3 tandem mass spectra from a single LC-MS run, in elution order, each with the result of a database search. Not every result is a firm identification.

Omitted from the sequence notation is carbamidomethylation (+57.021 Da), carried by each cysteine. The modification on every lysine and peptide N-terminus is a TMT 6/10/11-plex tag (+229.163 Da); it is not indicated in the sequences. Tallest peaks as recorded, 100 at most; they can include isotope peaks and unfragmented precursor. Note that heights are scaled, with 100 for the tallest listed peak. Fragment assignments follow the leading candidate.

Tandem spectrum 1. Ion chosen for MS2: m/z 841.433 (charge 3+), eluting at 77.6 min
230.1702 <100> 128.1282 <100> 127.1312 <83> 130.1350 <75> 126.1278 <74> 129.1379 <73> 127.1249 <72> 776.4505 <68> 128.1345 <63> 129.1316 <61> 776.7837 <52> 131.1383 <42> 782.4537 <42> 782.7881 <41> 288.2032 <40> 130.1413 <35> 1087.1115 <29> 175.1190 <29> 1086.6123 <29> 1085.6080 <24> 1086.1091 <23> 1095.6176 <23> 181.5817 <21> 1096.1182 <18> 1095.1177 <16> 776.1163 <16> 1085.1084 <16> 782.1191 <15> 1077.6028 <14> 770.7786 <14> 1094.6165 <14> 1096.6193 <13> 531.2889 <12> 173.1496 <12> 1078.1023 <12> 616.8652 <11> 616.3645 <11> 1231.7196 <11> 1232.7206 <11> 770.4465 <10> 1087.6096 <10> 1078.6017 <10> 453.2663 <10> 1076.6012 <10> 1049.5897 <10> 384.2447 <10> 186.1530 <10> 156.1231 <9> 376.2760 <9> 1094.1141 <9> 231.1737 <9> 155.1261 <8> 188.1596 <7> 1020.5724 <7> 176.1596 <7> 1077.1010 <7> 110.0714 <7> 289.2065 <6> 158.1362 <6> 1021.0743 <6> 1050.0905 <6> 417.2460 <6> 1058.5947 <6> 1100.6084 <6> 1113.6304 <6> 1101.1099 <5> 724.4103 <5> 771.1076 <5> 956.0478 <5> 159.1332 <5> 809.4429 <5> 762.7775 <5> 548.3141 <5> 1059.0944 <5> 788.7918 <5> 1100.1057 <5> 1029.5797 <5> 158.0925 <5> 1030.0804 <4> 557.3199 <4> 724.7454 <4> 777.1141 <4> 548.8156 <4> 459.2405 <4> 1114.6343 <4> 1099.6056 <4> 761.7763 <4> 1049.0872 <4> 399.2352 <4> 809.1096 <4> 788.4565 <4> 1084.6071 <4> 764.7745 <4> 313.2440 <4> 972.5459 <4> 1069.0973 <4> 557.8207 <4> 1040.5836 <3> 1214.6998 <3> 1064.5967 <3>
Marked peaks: y1 = 175.1190, y2 = 288.2032, y3 = 417.2460, y4 = 531.2889, y8 = 1231.7196, y8^2+ = 616.3645, b2 = 384.2447, y1-17 = 158.0925, y3-18 = 399.2352, y8-17 = 1214.6998, b3-98 = 453.2663, whole tag = 230.1702, tag reporter = 126.1278, tag reporter = 127.1249, tag reporter = 127.1312, tag reporter = 128.1282, tag reporter = 128.1345, tag reporter = 129.1316, tag reporter = 129.1379, tag reporter = 130.1350, tag reporter = 130.1413, tag reporter = 131.1383, whole tag iso1 = 231.1737, y2 iso1 = 289.2065, y8^2+ iso1 = 616.8652, y8 iso1 = 1232.7206
Putative peptide: PGS[+79.9663]T[+79.9663]KSDTKLENEIR
Confidence: very low
Lower-ranked matches: PGST[+79.9663]KS[+79.9663]DTKLENEIR - very low; PGS[+79.9663]TKS[+79.9663]DTKLENEIR - very low
Same sequence; the site is what is uncertain.
Protein's organism: Plasmodium falciparum

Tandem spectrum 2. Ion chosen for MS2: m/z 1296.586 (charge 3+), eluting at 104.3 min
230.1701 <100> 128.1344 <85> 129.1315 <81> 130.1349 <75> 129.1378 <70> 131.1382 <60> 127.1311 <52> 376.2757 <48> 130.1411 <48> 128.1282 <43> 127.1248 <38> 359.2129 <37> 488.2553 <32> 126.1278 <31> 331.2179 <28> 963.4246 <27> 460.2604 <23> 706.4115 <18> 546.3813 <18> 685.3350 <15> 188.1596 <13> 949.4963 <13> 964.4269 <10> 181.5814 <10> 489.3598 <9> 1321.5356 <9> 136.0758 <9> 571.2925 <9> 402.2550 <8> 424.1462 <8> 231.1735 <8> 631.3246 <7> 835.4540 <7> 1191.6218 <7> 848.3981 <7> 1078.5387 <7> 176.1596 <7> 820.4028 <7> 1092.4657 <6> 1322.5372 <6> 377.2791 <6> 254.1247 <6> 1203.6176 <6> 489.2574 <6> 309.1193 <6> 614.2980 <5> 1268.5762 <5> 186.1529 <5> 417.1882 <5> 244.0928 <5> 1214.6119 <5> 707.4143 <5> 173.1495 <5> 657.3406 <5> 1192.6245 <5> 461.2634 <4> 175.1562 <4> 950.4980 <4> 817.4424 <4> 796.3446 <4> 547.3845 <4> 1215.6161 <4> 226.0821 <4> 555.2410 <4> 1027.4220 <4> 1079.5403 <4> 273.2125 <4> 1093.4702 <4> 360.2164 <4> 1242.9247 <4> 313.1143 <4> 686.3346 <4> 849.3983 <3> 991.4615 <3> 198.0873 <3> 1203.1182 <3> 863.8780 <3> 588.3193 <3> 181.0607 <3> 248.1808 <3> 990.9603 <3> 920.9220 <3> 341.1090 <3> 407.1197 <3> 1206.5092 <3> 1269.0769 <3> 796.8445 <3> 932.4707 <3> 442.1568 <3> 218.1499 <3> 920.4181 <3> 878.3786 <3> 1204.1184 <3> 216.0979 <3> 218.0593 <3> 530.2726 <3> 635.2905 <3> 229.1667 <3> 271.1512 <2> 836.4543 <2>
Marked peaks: y1 = 376.2757, y2 = 489.3598, y3 = 546.3813, y4 = 706.4115, y5 = 835.4540, y6 = 949.4963, y7 = 1078.5387, y8 = 1191.6218, b1 = 359.2129, b2 = 488.2553, b3 = 635.2905, b6 = 1027.4220, y5-18 = 817.4424, y6-17 = 932.4707, y18-98^2+ = 1203.1182, b3-64 = 571.2925, b4-64 = 685.3350, b5-64 = 848.3981, b6-64 = 963.4246, b7-64 = 1092.4657, b8-64 = 1206.5092, b9-64 = 1321.5356, a1 = 331.2179, a2 = 460.2604, immonium Y = 136.0758, whole tag = 230.1701, tag reporter = 126.1278, tag reporter = 127.1248, tag reporter = 127.1311, tag reporter = 128.1282, tag reporter = 128.1344, tag reporter = 129.1315, tag reporter = 129.1378, tag reporter = 130.1349, tag reporter = 130.1411, tag reporter = 131.1382, whole tag iso1 = 231.1735, b1 iso1 = 360.2164, y1 iso1 = 377.2791, a2 iso1 = 461.2634, b2 iso1 = 489.2574, y3 iso1 = 547.3845, b4-64 iso1 = 686.3346, y4 iso1 = 707.4143, y5 iso1 = 836.4543, b5-64 iso1 = 849.3983, y6 iso1 = 950.4980, b6-64 iso1 = 964.4269, y7 iso1 = 1079.5403, b7-64 iso1 = 1093.4702, y8 iso1 = 1192.6245, y18-98^2+ iso1 = 1203.6176, y18-98^2+ iso2 = 1204.1184, b9-64 iso1 = 1322.5372
Putative peptide: EEM[+15.9949]NYDENDNRYILLES[+79.9663]QDIENECGLK
Confidence: high
Lower-ranked matches: EEM[+15.9949]NYDENDNRY[+79.9663]ILLESQDIENECGLK - very low
Same sequence; the site is what is uncertain.
Formula: C154[13C]8H254N39[15N]2O63PS2
Explained intensity: 85%
Cleavages seen: 12 of 26
Protein's organism: Plasmodium falciparum

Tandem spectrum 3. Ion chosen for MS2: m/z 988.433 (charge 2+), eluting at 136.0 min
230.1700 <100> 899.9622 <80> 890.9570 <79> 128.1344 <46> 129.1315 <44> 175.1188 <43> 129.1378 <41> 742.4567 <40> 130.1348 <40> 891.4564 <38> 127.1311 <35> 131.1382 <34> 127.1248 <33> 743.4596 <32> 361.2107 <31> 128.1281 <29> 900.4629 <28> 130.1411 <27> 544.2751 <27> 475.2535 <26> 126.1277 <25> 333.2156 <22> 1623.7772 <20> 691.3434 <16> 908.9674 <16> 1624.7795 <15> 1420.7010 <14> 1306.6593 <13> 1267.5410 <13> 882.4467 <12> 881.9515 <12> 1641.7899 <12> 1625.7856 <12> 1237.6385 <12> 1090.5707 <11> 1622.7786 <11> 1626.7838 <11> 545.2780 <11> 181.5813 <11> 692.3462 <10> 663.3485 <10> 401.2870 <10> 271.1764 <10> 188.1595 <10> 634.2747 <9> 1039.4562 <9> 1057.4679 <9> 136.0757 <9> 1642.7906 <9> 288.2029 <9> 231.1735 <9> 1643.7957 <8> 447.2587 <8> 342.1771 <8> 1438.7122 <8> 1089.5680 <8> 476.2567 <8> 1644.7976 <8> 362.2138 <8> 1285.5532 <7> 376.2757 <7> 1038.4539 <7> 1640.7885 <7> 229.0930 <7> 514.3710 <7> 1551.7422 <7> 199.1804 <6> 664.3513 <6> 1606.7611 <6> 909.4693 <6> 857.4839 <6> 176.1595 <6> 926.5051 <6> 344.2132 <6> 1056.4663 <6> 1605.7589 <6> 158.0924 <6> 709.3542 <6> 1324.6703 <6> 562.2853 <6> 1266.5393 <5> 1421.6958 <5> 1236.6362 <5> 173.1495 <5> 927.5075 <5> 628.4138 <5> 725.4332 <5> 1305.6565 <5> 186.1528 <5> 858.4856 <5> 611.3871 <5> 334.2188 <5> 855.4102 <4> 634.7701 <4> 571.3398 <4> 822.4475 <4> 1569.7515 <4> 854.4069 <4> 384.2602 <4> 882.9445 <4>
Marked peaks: y1 = 175.1188, y2 = 288.2029, y3 = 401.2870, y4 = 514.3710, y5 = 628.4138, y6 = 742.4567, y7 = 857.4839, b1 = 361.2107, b2 = 475.2535, y1-17 = 158.0924, y2-17 = 271.1764, y3-17 = 384.2602, y5-17 = 611.3871, y6-17 = 725.4332, y8-98 = 926.5051, y9-98 = 1089.5680, y10-98 = 1236.6362, b3-98 = 544.2751, b4-98 = 691.3434, b5-98 = 854.4069, a1 = 333.2156, a2 = 447.2587, internal-NNI = 342.1771, immonium Y = 136.0757, whole tag = 230.1700, tag reporter = 126.1277, tag reporter = 127.1248, tag reporter = 127.1311, tag reporter = 128.1281, tag reporter = 128.1344, tag reporter = 129.1315, tag reporter = 129.1378, tag reporter = 130.1348, tag reporter = 130.1411, tag reporter = 131.1382, whole tag iso1 = 231.1735, a1 iso1 = 334.2188, b1 iso1 = 362.2138, b2 iso1 = 476.2567, b3-98 iso1 = 545.2780, b4-98 iso1 = 692.3462, y6 iso1 = 743.4596, b5-98 iso1 = 855.4102, y7 iso1 = 858.4856, y8-98 iso1 = 927.5075
Putative peptide: MNS[+79.9663]FYS[+79.9663]DNNIIIR
Confidence: very high
Formula: C77[13C]4H129N20[15N]O30P2S
Explained intensity: 57%
Cleavages seen: 9 of 12
Protein's organism: Plasmodium falciparum

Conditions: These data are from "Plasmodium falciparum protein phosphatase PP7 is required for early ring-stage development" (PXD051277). The sample was taken from Plasmodium falciparum 3D7. The sample: strain: 3D7 DiCre PP7-HA:loxP; material: schizonts (saponin-lysed parasite pellet); medium: RPMI 1640 with Albumax II in human erythrocytes; extract: SMOAC phosphopeptide enrichment, basic reversed-phase fractionation; tmt channels: vehicle (DMSO) vs rapamycin-induced PP7 disruption, 5 each; fraction: fraction 4. The protease here was trypsin. Fragmentation was carried out by HCD, with Orbitrap Eclipse as the instrument.